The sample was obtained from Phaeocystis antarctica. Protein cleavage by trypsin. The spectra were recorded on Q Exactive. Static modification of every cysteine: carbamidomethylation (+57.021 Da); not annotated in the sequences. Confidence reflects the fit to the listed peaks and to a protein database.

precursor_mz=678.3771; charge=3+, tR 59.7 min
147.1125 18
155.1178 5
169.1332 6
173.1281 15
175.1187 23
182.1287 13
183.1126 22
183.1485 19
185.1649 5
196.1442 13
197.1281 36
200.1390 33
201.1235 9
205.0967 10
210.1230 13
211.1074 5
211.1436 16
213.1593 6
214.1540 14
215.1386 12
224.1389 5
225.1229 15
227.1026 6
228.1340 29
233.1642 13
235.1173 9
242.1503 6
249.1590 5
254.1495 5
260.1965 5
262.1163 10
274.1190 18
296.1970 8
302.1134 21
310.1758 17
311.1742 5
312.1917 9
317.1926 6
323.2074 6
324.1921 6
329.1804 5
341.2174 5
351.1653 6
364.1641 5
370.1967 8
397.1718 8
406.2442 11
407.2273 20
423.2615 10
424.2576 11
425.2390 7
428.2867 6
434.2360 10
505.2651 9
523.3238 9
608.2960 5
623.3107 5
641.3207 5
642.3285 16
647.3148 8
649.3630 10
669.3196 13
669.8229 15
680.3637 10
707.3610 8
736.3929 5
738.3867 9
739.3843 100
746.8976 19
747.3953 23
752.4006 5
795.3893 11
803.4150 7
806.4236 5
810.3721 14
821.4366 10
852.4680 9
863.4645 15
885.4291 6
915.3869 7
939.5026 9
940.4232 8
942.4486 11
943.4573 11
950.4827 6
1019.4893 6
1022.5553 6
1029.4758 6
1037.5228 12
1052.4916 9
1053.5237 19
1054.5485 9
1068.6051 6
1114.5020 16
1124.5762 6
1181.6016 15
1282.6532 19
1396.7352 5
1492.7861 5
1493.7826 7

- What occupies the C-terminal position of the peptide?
  R, that is, arginine.

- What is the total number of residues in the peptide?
  20 residues in total.

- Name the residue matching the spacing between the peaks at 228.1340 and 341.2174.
  Spacing 113.0834 -> leucine or isoleucine (L/I), residue mass 113.0841.

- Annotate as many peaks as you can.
  175.1187 y1
434.2360 y4
642.3285 y6
739.3843 y7
370.1967 y7++
852.4680 y8
939.5026 y9
1124.5762 y11
1181.6016 y12
1282.6532 y13
1492.7861 y15
746.8976 y15++
228.1340 b2
341.2174 b3
738.3867 y15-NH3++
210.1230 b2-H2O
211.1074 b2-NH3
323.2074 b3-H2O
324.1921 b3-NH3
424.2576 b4-H2O
425.2390 b4-NH3
523.3238 b5-H2O
200.1390 a2
312.1917 internal PLT
747.3953 y15++ M+1
1493.7826 y15 M+1

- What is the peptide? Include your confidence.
  QVITVPLTGANSIPHATTGR
Assignment confidence: very strong

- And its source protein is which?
  Small ribosomal subunit protein uS5c (rps5, G9FI76), residues 76 to 95.

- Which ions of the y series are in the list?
  y1, y4, y6, y7, y8, y9, y11, y12, y13 and y15.

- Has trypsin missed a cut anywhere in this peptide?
  None present.

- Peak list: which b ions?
  b2 and b3.